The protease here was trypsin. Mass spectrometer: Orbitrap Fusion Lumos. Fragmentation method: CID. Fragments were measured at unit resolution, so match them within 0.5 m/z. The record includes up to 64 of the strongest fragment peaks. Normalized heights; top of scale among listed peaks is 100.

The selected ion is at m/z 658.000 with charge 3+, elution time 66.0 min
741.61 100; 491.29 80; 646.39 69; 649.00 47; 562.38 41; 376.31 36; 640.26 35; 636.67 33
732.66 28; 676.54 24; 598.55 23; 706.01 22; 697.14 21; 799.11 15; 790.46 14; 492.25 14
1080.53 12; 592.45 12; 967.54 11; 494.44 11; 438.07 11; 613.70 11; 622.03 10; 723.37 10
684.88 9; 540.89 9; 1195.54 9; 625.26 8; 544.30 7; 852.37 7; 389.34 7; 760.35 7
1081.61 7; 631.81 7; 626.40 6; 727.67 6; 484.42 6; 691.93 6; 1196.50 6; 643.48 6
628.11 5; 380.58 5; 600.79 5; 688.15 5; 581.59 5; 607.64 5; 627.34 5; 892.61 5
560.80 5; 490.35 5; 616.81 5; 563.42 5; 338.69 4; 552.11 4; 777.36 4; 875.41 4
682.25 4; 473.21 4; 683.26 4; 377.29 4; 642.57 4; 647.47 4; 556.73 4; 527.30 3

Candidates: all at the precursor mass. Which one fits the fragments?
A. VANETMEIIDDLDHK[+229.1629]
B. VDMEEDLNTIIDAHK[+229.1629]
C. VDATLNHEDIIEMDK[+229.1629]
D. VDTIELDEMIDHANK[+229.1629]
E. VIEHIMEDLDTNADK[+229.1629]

E fits best.

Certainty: 99%
Identified fragments: [(741.61, "b13(2+)"), (491.29, "y2"), (649.00, "b11(2+)"), (562.38, "y3"), (376.31, "y1"), (732.66, "b13-H2O(2+)"), (676.54, "y4"), (598.55, "b10(2+)"), (706.01, "b12(2+)"), (697.14, "b12-H2O(2+)"), (799.11, "b14(2+)"), (492.25, "y2 M+1"), (1080.53, "b9"), (592.45, "b5"), (967.54, "b8"), (494.44, "y7-H2O(2+)"), (723.37, "b6"), (540.89, "b9(2+)"), (1195.54, "b10"), (625.26, "y9(2+) or y14(3+)"), (852.37, "b7"), (389.34, "y5(2+)"), (1081.61, "b9 M+1"), (484.42, "b8(2+)"), (1196.50, "b10 M+1"), (892.61, "y6"), (560.80, "y8(2+)"), (563.42, "y3 M+1"), (338.69, "y4(2+)"), (875.41, "y6-NH3"), (377.29, "y1 M+1")]